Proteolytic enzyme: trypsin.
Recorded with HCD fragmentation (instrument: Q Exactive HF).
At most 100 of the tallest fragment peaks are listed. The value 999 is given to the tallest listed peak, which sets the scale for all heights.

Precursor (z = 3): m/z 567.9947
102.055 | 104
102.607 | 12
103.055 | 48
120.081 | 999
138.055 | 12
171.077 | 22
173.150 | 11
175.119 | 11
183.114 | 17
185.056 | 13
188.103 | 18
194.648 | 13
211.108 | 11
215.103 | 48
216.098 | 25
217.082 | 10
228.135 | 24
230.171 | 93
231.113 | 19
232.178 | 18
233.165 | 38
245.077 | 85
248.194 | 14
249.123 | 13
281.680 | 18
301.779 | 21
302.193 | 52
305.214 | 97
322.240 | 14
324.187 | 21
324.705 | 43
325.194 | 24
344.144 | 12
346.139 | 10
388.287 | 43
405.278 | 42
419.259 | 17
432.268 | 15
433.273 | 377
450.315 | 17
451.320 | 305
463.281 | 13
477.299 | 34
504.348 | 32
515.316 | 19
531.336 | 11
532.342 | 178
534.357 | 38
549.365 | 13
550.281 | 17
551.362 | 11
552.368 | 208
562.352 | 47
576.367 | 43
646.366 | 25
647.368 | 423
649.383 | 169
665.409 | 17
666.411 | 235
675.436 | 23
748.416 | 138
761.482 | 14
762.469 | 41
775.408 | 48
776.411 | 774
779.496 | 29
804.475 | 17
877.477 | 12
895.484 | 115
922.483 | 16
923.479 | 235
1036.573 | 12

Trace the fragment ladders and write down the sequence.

The precursor at m/z 567.9947, charge 3+, has a neutral mass of 1700.962 Da.

y ladder (C-terminus first), start = water + proton (19.018):
y1 451.320: +432.302 = K(+304.21)
y2 552.368: +101.048 = T
y3 666.411: +114.043 = N
y4 779.496: +113.085 = L/I
From the final y ion to the whole peptide (MH+): 922.47 = a stretch that the mass alone does not identify

From the N-terminus, the b series, with one proton (1.007) as its origin:
b1 433.273: +432.266 = Q with the terminal +304.21
b2 532.342: +99.069 = V
b3 647.368: +115.026 = D
b4 776.411: +129.043 = E
b5 923.479: +147.068 = F
b6 1036.573: +113.094 = L/I
Step from the last b ion to MH+ less water: 647.39 = a stretch that the mass alone does not identify

Calculated mass 1700.959 Da; matched peptide (tmtpro)-QVDEFLNTK(tmtpro). Note that the steps do not separate L from I.

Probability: 99%
Peak annotations: 120.081 -> F immonium; 776.411 -> b4; 647.368 -> b3; 433.273 -> b1; 451.320 -> y1; 923.479 -> b5; 666.411 -> y3; 552.368 -> y2; 532.342 -> b2; 649.383 -> y3-NH3; 748.416 -> a4; 895.484 -> a5; 102.055 -> E immonium; 305.214 -> cleaved tag; 245.077 -> internal DE; 215.103 -> internal VD; 324.705 -> y3-H2O^2; 405.278 -> a1; 762.469 -> y4-NH3; 534.357 -> y2-H2O; 504.348 -> a2; 779.496 -> y4; 216.098 -> internal NT; 325.194 -> y3-NH3^2; 228.135 -> internal LN; 515.316 -> b2-NH3; 188.103 -> internal NT-CO; 761.482 -> y4-H2O; 344.144 -> internal VDE; 1036.573 -> b6; 217.082 -> internal DE-CO